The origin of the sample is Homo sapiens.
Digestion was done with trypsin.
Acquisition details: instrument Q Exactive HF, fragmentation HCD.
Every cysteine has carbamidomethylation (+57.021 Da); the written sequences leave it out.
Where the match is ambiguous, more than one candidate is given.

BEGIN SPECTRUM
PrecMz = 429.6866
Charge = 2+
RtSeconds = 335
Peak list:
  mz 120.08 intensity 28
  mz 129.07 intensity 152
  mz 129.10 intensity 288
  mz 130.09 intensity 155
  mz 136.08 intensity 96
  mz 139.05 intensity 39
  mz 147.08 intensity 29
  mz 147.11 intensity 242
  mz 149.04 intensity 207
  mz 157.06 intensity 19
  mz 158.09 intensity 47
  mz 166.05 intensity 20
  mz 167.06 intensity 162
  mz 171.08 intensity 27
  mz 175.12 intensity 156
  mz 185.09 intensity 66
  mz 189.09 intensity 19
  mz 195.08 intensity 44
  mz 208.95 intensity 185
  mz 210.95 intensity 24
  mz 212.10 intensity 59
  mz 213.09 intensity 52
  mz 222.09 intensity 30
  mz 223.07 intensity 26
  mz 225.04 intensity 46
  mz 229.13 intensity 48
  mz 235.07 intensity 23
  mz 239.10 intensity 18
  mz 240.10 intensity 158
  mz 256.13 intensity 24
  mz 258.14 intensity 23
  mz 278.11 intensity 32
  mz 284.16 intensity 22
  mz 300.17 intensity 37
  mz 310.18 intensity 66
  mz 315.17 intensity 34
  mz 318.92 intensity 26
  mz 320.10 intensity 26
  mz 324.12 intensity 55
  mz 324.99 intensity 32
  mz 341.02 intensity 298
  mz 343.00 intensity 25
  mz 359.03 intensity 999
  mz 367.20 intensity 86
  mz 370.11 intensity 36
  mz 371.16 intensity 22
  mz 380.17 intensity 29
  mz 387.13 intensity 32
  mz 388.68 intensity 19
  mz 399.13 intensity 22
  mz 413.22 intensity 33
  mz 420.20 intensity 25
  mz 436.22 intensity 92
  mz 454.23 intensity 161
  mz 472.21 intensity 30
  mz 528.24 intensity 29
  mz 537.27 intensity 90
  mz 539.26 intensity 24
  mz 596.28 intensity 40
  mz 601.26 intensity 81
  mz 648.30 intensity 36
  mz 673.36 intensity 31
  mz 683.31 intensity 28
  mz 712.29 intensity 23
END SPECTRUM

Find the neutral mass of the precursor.
M = (m/z − 1.00728) × 2 = 857.359 Da.

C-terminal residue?
Lysine [K].

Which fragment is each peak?
y1 at 147.11 | y2 at 310.18 | y3 at 367.20 | y4 at 454.23 | y5 at 601.26 | y1-H2O at 129.10 | y1-NH3 at 130.09 | y4-H2O at 436.22 | y5-CH4SO at 537.27 | y6-NH3 at 712.29 | b2-H2O at 240.10 | b3-H2O at 387.13 | immonium Y at 136.08

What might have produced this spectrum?
EQM[+15.9949]SGYK [secure]